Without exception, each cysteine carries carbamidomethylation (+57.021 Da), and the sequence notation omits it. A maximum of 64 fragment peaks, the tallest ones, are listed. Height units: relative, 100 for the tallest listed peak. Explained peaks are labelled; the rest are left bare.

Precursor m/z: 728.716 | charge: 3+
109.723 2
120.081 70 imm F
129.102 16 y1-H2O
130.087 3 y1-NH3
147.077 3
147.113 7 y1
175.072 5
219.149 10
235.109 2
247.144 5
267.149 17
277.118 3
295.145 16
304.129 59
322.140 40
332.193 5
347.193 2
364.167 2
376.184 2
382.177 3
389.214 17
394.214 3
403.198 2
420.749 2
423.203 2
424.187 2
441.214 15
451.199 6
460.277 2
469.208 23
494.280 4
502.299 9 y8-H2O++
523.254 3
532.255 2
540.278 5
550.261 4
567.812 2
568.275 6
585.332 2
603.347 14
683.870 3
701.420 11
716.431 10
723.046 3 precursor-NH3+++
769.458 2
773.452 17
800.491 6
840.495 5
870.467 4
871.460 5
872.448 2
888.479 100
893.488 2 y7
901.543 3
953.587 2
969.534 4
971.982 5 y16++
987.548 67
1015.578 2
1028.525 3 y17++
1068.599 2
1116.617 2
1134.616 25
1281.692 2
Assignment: KIEASQTEFEKNVWSFLK
Confidence in the match: possible

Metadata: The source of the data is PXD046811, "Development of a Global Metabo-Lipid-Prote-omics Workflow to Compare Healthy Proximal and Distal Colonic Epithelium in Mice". In terms of species, the sample is from Mus musculus. Experimental condition: genotype: wild type; health: healthy. The protease here was trypsin. Fragment spectra were generated by HCD and measured on Q Exactive HF-X.